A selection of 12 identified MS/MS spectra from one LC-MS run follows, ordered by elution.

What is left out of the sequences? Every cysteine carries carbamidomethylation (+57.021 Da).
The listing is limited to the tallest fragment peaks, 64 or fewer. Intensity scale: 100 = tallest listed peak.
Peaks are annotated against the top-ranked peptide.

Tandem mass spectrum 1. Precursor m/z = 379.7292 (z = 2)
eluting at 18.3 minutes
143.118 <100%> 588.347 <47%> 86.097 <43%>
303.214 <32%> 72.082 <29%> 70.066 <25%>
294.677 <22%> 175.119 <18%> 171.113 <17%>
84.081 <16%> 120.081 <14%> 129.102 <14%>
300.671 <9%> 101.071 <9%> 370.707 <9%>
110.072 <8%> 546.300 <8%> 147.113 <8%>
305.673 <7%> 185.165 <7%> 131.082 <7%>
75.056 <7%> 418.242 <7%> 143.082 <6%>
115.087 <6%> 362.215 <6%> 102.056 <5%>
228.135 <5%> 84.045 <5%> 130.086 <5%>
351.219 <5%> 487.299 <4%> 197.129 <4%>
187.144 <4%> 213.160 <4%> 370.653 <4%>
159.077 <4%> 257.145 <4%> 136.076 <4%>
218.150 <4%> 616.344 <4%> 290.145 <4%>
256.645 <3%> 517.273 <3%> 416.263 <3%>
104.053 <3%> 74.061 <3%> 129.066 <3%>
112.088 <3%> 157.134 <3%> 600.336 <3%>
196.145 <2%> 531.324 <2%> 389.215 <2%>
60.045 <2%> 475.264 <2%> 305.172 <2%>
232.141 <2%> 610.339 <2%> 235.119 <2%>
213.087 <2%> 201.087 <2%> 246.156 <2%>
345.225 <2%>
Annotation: y1 = 175.12; y2 = 303.21; y3 = 418.24; y4 = 531.32; y5 = 588.35; y5^2 = 294.68; y6^2 = 351.22; b2 = 171.11; b3 = 228.14; a2 = 143.12; immonium K-NH3 = 84.08; immonium L/I = 86.10; immonium R-NH3 = 112.09
Ranking:
* GIGLDKR (prob. 0.98)

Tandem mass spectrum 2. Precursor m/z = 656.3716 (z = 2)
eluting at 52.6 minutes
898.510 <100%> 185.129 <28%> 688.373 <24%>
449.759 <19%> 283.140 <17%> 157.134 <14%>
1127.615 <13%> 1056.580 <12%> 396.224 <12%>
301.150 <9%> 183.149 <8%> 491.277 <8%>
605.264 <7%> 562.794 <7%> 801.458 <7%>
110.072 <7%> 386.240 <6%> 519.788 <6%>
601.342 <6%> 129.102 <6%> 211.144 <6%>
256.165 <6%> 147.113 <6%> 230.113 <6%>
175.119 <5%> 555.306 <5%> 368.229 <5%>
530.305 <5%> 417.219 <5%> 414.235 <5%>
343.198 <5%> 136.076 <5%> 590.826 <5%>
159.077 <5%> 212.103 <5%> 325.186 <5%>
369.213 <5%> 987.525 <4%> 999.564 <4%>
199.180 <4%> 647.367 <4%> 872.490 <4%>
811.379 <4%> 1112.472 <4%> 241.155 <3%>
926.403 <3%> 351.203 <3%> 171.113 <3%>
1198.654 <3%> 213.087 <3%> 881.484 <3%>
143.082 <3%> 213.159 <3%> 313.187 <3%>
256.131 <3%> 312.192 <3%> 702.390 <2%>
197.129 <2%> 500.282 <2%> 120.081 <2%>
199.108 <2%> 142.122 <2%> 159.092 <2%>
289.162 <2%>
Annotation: y1 = 175.12; y2 = 289.16; y3 = 417.22; y4 = 530.31; y5 = 601.34; y6 = 688.37; y7 = 801.46; y8 = 898.51; y8^2 = 449.76; y9 = 999.56; y9^2 = 500.28; y10 = 1056.58; y11 = 1127.62; y12 = 1198.65; b2 = 185.13; b3 = 256.17; b4 = 313.19; b5 = 414.24; y8-NH3 = 881.48; y9-H2O^2 = 491.28; y10-H2O^2 = 519.79; y11-H2O^2 = 555.31; y12-H2O^2 = 590.83; b5-H2O = 396.22; a2 = 157.13; a5 = 386.24; precursor-H2O^2 = 647.37; AA internal = 143.08; GT internal = 159.08; TP-CO internal = 171.11; PI-CO internal = 183.15; TP internal = 199.11; PI internal = 211.14; AGT-H2O internal = 212.10; AGT internal = 230.11; GTP internal = 256.13; AAGT internal = 301.15; TPI internal = 312.19; GTPI internal = 369.21
Ranking:
* IAAGTPISAIQNR (prob. 0.99)

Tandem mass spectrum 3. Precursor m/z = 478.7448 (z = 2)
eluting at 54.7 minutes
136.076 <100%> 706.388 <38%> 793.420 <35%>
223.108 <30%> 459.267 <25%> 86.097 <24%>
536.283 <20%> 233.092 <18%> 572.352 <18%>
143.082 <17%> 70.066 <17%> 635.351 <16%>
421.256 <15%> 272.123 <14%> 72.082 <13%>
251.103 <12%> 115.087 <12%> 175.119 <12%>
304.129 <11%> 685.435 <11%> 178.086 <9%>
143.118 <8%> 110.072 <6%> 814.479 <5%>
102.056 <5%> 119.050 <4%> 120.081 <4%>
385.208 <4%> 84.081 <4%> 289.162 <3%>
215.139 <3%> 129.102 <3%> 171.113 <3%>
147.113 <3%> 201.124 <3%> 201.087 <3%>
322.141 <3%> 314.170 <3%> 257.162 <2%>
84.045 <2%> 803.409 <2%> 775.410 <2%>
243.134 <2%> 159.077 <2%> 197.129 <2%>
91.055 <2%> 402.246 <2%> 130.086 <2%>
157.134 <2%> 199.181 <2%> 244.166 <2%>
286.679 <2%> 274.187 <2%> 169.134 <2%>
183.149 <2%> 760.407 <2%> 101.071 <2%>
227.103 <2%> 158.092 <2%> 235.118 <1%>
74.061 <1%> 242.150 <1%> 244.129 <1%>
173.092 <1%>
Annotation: y1 = 175.12; y2 = 274.19; y3 = 421.26; y4 = 536.28; y5 = 635.35; y6 = 706.39; y7 = 793.42; b2 = 251.10; b3 = 322.14; y1-NH3 = 158.09; y2-NH3 = 257.16; y7-H2O = 775.41; b2-H2O = 233.09; b3-H2O = 304.13; a2 = 223.11; AV-CO internal = 143.12; SA internal = 159.08; AV internal = 171.11; immonium V = 72.08; immonium F = 120.08; immonium Y = 136.08
Ranking:
* YSAVDFVR (prob. 0.99)
Apparently also in the isolation window: AAELLGLNR (2+, m/z 478.78): b2 = 143.08; b3 = 272.12; y2 = 289.16; b4 = 385.21; y3 = 402.25; y4 = 459.27; y5 = 572.35; y6 = 685.44; y7 = 814.48

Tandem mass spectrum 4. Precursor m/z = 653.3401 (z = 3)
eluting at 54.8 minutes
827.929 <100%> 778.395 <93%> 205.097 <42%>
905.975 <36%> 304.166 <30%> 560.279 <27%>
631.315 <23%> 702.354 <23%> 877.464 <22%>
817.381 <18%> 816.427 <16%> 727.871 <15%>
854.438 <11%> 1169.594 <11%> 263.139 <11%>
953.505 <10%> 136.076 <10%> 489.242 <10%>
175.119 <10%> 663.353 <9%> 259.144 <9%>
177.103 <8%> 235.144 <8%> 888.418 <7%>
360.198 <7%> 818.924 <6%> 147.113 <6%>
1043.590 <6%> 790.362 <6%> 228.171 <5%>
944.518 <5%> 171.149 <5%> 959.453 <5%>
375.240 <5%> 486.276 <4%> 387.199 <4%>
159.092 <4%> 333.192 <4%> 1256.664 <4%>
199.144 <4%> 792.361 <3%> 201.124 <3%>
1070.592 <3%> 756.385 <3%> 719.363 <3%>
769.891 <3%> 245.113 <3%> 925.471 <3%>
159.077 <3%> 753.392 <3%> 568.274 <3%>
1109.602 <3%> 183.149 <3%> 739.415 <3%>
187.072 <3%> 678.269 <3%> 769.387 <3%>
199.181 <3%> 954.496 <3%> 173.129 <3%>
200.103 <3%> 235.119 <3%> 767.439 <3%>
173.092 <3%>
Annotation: y1 = 175.12; y3 = 360.20; y4 = 489.24; y5 = 560.28; y6 = 631.32; y7 = 702.35; y8 = 817.38; y9 = 888.42; y10 = 959.45; y12 = 1169.59; y13^2 = 663.35; y14^2 = 727.87; y15^2 = 778.40; y16^2 = 827.93; y17^2 = 877.46; y18^2 = 905.98; b2 = 205.10; b3 = 304.17; b10 = 1070.59; b12 = 1256.66; y14-NH3^2 = 719.36; y15-H2O^2 = 769.39; y16-H2O^2 = 818.92; b5-H2O = 486.28; a2 = 177.10; AD-CO internal = 159.08; VV-CO internal = 171.15; VT-CO internal = 173.13; AD internal = 187.07; VV internal = 199.14; VT internal = 201.12; TER internal = 387.20; y15-H2O^2 iso1 = 769.89
Ranking:
* FGVVTERPLAADAAAENAR (prob. 0.99)

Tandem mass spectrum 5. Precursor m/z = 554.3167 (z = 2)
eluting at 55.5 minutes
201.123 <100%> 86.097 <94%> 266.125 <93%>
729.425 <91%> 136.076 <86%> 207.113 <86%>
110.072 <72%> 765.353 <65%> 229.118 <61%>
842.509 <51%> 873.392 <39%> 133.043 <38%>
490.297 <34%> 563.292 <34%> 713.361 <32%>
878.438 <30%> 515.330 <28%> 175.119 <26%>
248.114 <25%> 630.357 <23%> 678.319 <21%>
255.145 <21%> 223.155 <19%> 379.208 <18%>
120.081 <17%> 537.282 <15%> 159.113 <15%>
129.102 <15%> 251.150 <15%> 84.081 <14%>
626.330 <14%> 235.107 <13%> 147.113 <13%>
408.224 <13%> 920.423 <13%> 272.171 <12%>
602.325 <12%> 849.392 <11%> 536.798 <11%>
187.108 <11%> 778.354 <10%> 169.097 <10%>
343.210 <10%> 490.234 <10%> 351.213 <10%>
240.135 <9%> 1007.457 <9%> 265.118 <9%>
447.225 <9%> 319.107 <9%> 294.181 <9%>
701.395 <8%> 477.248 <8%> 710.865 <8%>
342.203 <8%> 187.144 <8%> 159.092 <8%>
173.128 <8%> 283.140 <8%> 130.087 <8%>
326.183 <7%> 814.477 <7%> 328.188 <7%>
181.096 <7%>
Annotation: y1 = 175.12; y4 = 515.33; y5 = 630.36; y6 = 729.43; y7 = 842.51; b3 = 266.13; b4 = 379.21; b3-H2O = 248.11; a4 = 351.21; IVD internal = 328.19; DLL internal = 342.20; immonium L/I = 86.10; immonium H = 110.07
Ranking:
* GAHIVDLLNR (prob. 0.99)

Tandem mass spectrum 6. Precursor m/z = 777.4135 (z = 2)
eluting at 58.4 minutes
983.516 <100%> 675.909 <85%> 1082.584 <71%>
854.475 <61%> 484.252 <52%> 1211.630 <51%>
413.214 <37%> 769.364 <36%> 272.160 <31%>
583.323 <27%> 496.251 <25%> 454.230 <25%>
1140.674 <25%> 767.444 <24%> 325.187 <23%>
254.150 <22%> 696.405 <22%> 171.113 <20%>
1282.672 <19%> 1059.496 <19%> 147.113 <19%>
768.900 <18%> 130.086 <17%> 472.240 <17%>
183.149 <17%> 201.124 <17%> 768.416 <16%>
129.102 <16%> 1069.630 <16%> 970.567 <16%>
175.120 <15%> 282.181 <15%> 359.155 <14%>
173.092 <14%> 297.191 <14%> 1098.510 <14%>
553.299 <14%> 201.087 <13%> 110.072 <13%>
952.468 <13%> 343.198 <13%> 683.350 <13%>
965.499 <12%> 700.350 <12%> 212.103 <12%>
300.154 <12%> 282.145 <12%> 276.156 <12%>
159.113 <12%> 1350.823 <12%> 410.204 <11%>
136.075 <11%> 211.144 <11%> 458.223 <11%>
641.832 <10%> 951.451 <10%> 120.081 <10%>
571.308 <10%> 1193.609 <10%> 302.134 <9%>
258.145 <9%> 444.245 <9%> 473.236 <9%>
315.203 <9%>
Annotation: y1 = 147.11; y2 = 276.16; y3 = 413.21; y4 = 484.25; y5 = 583.32; y6 = 696.41; y7 = 767.44; y8 = 854.48; y9 = 983.52; y10 = 1082.58; y11 = 1211.63; y12 = 1282.67; y12^2 = 641.83; b2 = 171.11; b3 = 272.16; b4 = 343.20; b5 = 472.24; b6 = 571.31; b7 = 700.35; y1-H2O = 129.10; y1-NH3 = 130.09; y2-H2O = 258.15; y9-H2O = 965.50; y11-H2O = 1193.61; y13-H2O^2 = 683.35; b3-H2O = 254.15; b4-H2O = 325.19; b5-H2O = 454.23; b6-H2O = 553.30; a4 = 315.20; a5 = 444.25; precursor-NH3^2 = 768.90; TA internal = 173.09; AE internal = 201.09; AEV-H2O internal = 282.15; AEV internal = 300.15; TAE internal = 302.13; GTAE internal = 359.16; immonium H = 110.07
Ranking:
* LGTAEVESALVAHEK (prob. 0.99)

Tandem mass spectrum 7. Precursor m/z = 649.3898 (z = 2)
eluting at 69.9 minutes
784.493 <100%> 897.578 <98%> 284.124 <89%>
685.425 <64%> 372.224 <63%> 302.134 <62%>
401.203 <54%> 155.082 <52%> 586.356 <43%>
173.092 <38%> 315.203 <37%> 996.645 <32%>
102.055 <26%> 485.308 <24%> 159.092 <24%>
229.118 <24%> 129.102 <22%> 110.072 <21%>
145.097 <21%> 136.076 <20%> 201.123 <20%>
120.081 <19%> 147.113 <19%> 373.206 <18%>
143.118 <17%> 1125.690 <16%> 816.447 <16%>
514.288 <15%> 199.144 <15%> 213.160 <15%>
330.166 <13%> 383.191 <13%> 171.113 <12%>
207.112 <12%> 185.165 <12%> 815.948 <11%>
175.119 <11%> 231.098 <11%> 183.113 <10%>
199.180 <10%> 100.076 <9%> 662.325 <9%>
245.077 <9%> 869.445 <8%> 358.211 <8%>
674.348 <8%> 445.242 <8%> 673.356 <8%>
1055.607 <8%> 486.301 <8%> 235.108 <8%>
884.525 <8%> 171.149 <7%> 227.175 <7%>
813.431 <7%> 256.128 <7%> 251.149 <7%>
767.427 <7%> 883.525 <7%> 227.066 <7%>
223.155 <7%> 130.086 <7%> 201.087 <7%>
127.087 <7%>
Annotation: y1 = 147.11; y3 = 315.20; y4 = 372.22; y5 = 485.31; y6 = 586.36; y7 = 685.43; y8 = 784.49; y9 = 897.58; y10 = 996.65; y11 = 1125.69; b2 = 173.09; b3 = 302.13; b4 = 401.20; b5 = 514.29; y1-H2O = 129.10; y1-NH3 = 130.09; y2-NH3 = 201.12; b2-H2O = 155.08; b3-H2O = 284.12; b4-H2O = 383.19; a2 = 145.10; a4 = 373.21; IG-CO internal = 143.12; IG internal = 171.11; VV-CO internal = 171.15; VI-CO internal = 185.17; VV internal = 199.14; VI internal = 213.16; EV internal = 229.12; TE internal = 231.10; TEV internal = 330.17; immonium E = 102.06
Ranking:
* ATEVIVVTIGPAK (prob. 0.99)

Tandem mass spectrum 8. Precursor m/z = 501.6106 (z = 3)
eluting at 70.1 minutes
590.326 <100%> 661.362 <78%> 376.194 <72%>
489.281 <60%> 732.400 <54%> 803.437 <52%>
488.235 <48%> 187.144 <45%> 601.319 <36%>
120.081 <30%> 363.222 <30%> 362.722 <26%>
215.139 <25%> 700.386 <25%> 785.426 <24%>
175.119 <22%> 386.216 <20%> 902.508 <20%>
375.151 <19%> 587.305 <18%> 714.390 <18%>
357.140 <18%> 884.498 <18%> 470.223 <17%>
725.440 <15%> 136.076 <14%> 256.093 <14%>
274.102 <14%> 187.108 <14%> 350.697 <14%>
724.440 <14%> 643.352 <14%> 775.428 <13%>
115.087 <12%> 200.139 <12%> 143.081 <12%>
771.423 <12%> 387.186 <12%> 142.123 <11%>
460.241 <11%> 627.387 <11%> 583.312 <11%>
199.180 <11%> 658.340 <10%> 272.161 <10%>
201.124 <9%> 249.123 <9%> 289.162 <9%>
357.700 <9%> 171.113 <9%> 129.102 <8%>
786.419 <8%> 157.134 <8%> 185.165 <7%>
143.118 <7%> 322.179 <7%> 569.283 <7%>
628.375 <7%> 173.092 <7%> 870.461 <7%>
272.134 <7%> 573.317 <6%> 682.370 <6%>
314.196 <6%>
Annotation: y1 = 175.12; y2 = 289.16; y3 = 376.19; y4 = 489.28; y5 = 590.33; y6 = 661.36; y7 = 732.40; y8 = 803.44; y9 = 902.51; b2 = 215.14; b5 = 488.24; b6 = 601.32; b7 = 700.39; b8 = 771.42; y2-NH3 = 272.13; y6-H2O = 643.35; y6-H2O^2 = 322.18; y7-H2O = 714.39; y7-H2O^2 = 357.70; y8-H2O = 785.43; y9-H2O = 884.50; b5-H2O = 470.22; b6-H2O = 583.31; b7-H2O = 682.37; a2 = 187.14; a5 = 460.24; AA-CO internal = 115.09; AA internal = 143.08; VA-CO internal = 143.12; VA internal = 171.11; AT internal = 173.09; LS internal = 201.12; DSA-H2O internal = 256.09; SAI internal = 272.16; DSA internal = 274.10; TDSA internal = 375.15; DSAI internal = 387.19
Ranking:
* ITDSAIVAAATLSNR (prob. 0.99)

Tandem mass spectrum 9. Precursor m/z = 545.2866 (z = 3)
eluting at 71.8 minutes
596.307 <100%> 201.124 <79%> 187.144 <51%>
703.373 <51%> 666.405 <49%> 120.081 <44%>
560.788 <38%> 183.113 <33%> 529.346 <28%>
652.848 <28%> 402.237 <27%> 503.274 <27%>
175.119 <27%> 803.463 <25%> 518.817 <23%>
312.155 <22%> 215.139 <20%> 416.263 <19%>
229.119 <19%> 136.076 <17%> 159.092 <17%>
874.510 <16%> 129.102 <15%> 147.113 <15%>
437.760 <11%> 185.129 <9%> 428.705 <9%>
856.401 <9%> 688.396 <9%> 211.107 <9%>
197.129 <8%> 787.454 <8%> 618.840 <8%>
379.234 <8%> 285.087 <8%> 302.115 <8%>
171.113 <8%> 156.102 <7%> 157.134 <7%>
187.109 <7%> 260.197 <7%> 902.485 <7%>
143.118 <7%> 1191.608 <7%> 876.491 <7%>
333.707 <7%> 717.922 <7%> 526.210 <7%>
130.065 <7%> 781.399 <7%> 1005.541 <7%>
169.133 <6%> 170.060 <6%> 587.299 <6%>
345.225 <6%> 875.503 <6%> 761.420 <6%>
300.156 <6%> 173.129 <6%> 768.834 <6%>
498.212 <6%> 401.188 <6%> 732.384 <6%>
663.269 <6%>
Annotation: y1 = 175.12; y3 = 345.23; y4 = 416.26; y5 = 529.35; y6 = 666.41; y6^2 = 333.71; y7 = 803.46; y7^2 = 402.24; y9 = 1005.54; y9^2 = 503.27; y10^2 = 560.79; y11 = 1191.61; y11^2 = 596.31; y12^2 = 652.85; y13^2 = 703.37; b2 = 229.12; y11-H2O^2 = 587.30; b2-H2O = 211.11; b3-H2O = 312.16; a2 = 201.12; AV-CO internal = 143.12; LA-CO internal = 157.13; AV internal = 171.11; LA internal = 185.13; TL-CO internal = 187.14; TL-H2O internal = 197.13; TL internal = 215.14; LAD internal = 300.16
Ranking:
* EVTLADMAHHIAAVR (prob. 0.99)

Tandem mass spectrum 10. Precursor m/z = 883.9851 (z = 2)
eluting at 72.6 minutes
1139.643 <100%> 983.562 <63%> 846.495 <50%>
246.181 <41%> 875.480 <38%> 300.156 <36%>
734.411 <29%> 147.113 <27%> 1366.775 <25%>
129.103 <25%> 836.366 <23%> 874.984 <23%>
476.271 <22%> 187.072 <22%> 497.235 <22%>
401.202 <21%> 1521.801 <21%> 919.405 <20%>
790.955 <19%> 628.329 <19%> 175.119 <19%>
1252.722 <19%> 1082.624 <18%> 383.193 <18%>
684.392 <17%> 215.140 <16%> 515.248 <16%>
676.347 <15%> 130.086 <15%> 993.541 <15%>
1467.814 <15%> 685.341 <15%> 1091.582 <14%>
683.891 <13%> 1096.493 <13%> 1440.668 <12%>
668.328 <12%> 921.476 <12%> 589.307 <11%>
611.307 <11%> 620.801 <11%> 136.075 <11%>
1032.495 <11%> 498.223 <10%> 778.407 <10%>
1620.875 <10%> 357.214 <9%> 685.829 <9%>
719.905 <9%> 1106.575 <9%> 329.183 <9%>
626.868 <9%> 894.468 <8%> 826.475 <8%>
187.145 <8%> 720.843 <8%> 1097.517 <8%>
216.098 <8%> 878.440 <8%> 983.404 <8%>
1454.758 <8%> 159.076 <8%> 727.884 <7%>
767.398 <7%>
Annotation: y1 = 147.11; y2 = 246.18; y4 = 476.27; y8 = 846.50; y9 = 983.56; y10 = 1082.62; y11 = 1139.64; y12 = 1252.72; y12^2 = 626.87; y13 = 1366.78; y13^2 = 683.89; y14 = 1467.81; y14^2 = 734.41; y15^2 = 790.96; y16^2 = 826.48; b2 = 187.07; b3 = 300.16; b4 = 401.20; b5 = 515.25; b6 = 628.33; b9 = 921.48; b11 = 1091.58; b15 = 1521.80; b16 = 1620.88; y1-H2O = 129.10; y1-NH3 = 130.09; y3-H2O = 357.21; b4-H2O = 383.19; b5-H2O = 497.24; b5-NH3 = 498.22; b6-NH3 = 611.31; b7-NH3 = 668.33; b8-NH3 = 767.40; a2 = 159.08; precursor-H2O^2 = 874.98; precursor-NH3^2 = 875.48; LT-CO internal = 187.15; LT internal = 215.14; TN internal = 216.10; LTN internal = 329.18; y13^2 iso1 = 684.39
Ranking:
* DALTNIGVHGLTVTEVK (prob. 0.99)

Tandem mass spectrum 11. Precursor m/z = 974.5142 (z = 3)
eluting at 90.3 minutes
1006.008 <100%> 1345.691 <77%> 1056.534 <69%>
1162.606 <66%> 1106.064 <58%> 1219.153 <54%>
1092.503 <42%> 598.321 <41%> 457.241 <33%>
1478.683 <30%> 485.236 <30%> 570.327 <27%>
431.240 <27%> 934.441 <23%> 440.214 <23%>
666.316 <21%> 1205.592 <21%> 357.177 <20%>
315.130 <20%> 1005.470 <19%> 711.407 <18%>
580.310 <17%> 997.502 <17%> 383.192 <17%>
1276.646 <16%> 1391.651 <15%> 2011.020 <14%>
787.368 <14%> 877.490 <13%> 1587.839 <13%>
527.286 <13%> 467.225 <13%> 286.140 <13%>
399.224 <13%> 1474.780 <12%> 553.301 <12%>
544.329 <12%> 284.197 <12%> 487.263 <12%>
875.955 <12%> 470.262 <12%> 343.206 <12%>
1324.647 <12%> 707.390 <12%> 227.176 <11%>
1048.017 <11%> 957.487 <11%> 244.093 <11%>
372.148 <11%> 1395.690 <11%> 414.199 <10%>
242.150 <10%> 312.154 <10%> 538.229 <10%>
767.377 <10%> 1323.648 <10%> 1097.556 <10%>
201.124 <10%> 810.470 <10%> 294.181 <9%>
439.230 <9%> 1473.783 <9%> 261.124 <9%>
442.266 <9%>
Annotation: y2 = 294.18; y3 = 431.24; y4 = 544.33; y5 = 707.39; y7 = 877.49; y11 = 1345.69; y12 = 1473.78; y13 = 1587.84; y14^2 = 875.96; y15^2 = 957.49; y16 = 2011.02; y16^2 = 1006.01; y17^2 = 1056.53; y18^2 = 1106.06; y19^2 = 1162.61; y20^2 = 1219.15; b4 = 315.13; b5 = 372.15; b6 = 485.24; b7 = 598.32; b8 = 711.41; b9 = 810.47; y16-NH3^2 = 997.50; y17-NH3^2 = 1048.02; y18-NH3^2 = 1097.56; b6-H2O = 467.23; b7-H2O = 580.31; a6 = 457.24; a7 = 570.33; VT internal = 201.12; LL internal = 227.18; GAD internal = 244.09; PY internal = 261.12; GLL internal = 284.20; DGL internal = 286.14; ADGL internal = 357.18; DGLL internal = 399.22; PYYN internal = 538.23; y12 iso1 = 1474.78
Ranking:
* AGADGLLIVTPYYNKPNQEGLYLHFK (prob. 0.99)

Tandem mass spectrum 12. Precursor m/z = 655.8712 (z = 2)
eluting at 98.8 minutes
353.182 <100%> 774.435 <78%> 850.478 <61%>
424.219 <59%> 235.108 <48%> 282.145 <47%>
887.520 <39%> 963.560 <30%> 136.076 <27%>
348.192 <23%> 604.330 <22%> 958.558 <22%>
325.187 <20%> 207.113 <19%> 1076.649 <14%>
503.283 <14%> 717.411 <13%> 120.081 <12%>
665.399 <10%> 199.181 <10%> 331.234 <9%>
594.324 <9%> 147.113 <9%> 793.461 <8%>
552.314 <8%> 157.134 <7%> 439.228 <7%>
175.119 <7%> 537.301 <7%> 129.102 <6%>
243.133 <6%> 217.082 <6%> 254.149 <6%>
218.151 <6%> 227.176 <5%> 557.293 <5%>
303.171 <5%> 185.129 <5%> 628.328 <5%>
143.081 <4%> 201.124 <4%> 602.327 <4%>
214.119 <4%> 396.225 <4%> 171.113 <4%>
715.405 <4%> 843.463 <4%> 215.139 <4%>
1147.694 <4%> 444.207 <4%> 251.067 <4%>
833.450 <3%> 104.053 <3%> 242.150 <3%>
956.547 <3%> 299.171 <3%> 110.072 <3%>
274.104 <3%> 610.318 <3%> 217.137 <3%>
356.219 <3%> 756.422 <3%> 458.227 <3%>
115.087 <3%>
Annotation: y1 = 147.11; y2 = 218.15; y3 = 331.23; y5 = 503.28; y6 = 604.33; y7 = 717.41; y8 = 774.44; y9 = 887.52; y10 = 958.56; b3 = 282.15; b4 = 353.18; b5 = 424.22; b6 = 537.30; b7 = 594.32; y1-H2O = 129.10; y2-NH3 = 201.12; y8-H2O = 756.42; a3 = 254.15; a4 = 325.19; a5 = 396.23; AA-CO internal = 115.09; AA internal = 143.08; AL-CO internal = 157.13; VA internal = 171.11; AL internal = 185.13; AAA internal = 214.12; LT internal = 215.14; VAA internal = 242.15; TGD internal = 274.10
Ranking:
* (-17.03)-QVAAALGLTGDLAK (prob. 0.99)
Apparently also in the isolation window: LEILQIADAVAR (2+, m/z 656.39): y1 = 175.12; b2 = 243.13; b3 = 356.22; y6 = 602.33; y7 = 715.41; y8 = 843.46; y9 = 956.55

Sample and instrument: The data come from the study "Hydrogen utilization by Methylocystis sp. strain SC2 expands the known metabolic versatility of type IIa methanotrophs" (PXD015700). Organism(s): Methylocystis hydrogenophila. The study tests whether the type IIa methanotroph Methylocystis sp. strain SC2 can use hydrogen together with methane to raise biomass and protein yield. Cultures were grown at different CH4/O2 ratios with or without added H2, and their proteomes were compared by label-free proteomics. Protease: trypsin. Instrument = Q Exactive.